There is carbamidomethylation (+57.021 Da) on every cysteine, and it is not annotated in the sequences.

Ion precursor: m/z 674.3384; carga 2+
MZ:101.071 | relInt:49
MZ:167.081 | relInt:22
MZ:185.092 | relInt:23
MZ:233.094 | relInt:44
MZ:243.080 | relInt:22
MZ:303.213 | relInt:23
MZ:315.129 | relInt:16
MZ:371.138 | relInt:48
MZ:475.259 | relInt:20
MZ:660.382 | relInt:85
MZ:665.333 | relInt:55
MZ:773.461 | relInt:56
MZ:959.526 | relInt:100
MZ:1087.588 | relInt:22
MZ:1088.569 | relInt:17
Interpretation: EMQGELGKGDRK
Confidence in the match: 99%
Modifications: none | Molecular formula: C54H94N18O20S | Mass error: +0.7 ppm | Matched intensity: 90% | Bonds covered: 6 of 11 | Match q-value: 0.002 | Measured neutral mass: 1346.662 Da | Order not shown by the fragments: E1-M2, G4-E5, G7-K8, G9-D10, R11-K12
Ions assigned: 101.071 = imm Q; 233.094 = a2+; 243.080 = b2-H2O+; 303.213 = y2+; 315.129 = int(QGE); 371.138 = b3-H2O+; 475.259 = y4+; 660.382 = y6+; 665.333 = prec-H2O++; 773.461 = y7+; 959.526 = y9+; 1087.588 = y10+

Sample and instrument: Sampled organism(s): Dreissena polymorpha. The protein sample was treated with trypsin for digestion. MS/MS acquired on Q Exactive HF.